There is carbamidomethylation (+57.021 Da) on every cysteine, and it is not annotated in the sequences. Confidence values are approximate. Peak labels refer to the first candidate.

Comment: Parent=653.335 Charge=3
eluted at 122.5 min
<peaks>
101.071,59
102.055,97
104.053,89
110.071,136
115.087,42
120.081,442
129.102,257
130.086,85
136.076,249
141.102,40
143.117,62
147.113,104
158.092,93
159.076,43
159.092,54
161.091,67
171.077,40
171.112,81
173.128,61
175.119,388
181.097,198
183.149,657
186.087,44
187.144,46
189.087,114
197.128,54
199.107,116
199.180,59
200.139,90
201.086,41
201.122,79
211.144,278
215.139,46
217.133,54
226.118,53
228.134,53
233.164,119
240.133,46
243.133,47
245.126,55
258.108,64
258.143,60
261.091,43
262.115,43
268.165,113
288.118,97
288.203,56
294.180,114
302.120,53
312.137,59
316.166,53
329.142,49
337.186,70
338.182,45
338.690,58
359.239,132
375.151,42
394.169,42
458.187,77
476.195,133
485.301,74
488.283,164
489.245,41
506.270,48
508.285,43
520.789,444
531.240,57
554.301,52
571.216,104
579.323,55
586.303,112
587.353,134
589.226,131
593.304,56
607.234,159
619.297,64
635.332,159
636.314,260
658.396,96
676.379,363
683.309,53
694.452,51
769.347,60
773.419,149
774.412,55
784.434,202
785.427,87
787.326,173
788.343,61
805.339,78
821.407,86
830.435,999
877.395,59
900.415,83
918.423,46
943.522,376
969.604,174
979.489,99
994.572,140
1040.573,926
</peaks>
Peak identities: 102.055 E immonium; 104.053 M immonium; 143.117 int. LG-CO; 158.092 y1-NH3+; 159.076 int. SA; 161.091 a2+; 171.077 b2-H2O+; 171.112 int. LG; 175.119 y1+; 181.097 int. PT-H2O; 183.149 int. IP-CO; 187.144 int. TI-CO; 189.087 b2+; 197.128 int. TI-H2O; 199.107 int. PT; 201.086 int. AE; 211.144 int. IP; 215.139 int. TI; 258.108 b3-H2O+; 261.091 int. EM; 268.165 int. PLG; 288.118 int. SAE; 288.203 y2+; 294.180 y5++; 329.142 b4-H2O+; 359.239 y3+; 375.151 int. SSAE; 458.187 b5-H2O+; 476.195 b5+; 488.283 y4+; 520.789 y10++; 587.353 y5+; 589.226 b6-H2O+; 607.234 b6+; 658.396 y6+; 676.379 y13++; 773.419 y7+; 787.326 b8-H2O+; 805.339 b8+; 830.435 y8+; 900.415 b9-H2O+; 918.423 b9+; 943.522 y9+; 1040.573 y10+
Candidate sequences:
  TSSAEMPTIPLGS[Formyl]AVEAIR	0.90
Modified residues: formylation on S13; Elemental formula: C83H140N22O30S; Protein: MICOS complex subunit Mic60 (Immt, Q8CAQ8); Location: 581-599; Organism: Mus musculus; Measured neutral mass: 1956.983 Da; Residues whose order the peaks leave open: T1-S2, S3-E5, P7-T8

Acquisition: The sample derives from Mus musculus. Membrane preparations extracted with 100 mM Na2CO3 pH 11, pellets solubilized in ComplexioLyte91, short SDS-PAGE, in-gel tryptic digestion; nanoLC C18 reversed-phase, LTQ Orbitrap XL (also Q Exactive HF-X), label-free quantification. Proteolytic enzyme: trypsin.